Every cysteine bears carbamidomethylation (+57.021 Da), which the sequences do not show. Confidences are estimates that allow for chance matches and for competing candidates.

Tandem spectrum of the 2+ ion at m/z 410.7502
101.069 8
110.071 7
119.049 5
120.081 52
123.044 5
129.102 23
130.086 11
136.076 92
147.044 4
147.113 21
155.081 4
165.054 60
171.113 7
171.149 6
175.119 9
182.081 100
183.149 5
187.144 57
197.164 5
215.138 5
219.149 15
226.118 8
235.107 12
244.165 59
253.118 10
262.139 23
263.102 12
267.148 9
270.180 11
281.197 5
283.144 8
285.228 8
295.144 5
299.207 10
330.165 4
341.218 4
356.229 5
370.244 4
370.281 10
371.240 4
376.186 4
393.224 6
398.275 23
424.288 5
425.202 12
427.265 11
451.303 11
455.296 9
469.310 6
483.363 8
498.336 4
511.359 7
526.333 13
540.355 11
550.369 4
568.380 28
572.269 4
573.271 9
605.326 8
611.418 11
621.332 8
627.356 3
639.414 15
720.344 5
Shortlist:
- KGLVIGAY: 90%
Elemental formula: C39H65N9O10; Calculated mass: 819.4854 Da; Mass error: +0.5 ppm; Cleavages seen: 5 of 7; Order not fixed by the main ion series: K1-L3
Peak assignments:
136.08	Imm-Y
182.08	y_1
235.11	y_2-H2O
253.12	y_2
270.18	int GLV
281.20	b_3-H2O
299.21	b_3
341.22	int VIGA
370.28	a_4
398.28	b_4
483.36	a_5
511.36	b_5
550.37	b_6-H2O
568.38	b_6
611.42	a_7
639.41	b_7

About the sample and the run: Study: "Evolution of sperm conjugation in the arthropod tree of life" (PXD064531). The sample: organism: Cuerna striata; material: spermatostyles (pooled from several males); extract: SDS-PAGE gel slice, in-gel tryptic digest; fraction: gel slice 4. Proteins were subjected to digestion with trypsin. Instrument for these spectra: Orbitrap Fusion Lumos.